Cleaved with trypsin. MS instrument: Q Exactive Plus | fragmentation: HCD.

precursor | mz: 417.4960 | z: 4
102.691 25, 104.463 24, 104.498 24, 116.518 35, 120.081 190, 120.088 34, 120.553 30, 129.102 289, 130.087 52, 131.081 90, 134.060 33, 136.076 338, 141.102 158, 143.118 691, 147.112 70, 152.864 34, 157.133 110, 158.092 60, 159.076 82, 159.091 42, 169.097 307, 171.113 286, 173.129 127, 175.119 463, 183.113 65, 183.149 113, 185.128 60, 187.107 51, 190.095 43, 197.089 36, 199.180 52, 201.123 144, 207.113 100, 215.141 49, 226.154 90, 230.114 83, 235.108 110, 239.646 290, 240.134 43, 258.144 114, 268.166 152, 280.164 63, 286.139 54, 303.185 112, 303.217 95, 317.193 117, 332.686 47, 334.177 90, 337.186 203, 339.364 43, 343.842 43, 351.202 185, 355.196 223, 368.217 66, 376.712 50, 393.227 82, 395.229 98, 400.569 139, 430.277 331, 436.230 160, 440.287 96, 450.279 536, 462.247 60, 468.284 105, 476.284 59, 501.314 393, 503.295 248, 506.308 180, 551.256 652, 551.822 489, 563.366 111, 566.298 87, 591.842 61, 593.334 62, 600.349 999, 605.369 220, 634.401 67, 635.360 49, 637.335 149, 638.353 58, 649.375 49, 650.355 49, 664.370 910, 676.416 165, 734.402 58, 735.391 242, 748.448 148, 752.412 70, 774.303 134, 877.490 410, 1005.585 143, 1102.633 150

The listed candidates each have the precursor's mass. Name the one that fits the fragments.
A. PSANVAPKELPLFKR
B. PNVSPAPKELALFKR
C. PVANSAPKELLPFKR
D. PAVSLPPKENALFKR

PAVSLPPKENALFKR (D). How many b and y ions match? 5 for A, 6 for B, 6 for C and 18 for D.

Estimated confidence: 0.99
Assigned peaks: F immonium at 120.081 | a2 at 141.102 | y1-NH3 at 158.092 | b2 at 169.097 | y1 at 175.119 | AVS-H2O internal at 240.134 | AVS internal at 258.144 | b3 at 268.166 | y2 at 303.217 | b4-H2O at 337.186 | b4 at 355.196 | y9+++ at 368.217 | SLPP internal at 395.229 | y10+++ at 400.569 | a5 at 440.287 | y3 at 450.279 | b5 at 468.284 | y8++ at 503.295 | y9++ at 551.822 | y4 at 563.366 | PPKEN internal at 566.298 | y10++ at 600.349 | y5 at 634.401 | PPKENA internal at 637.335 | y6 at 748.448 | y7 at 877.490 | y8 at 1005.585 | y9 at 1102.633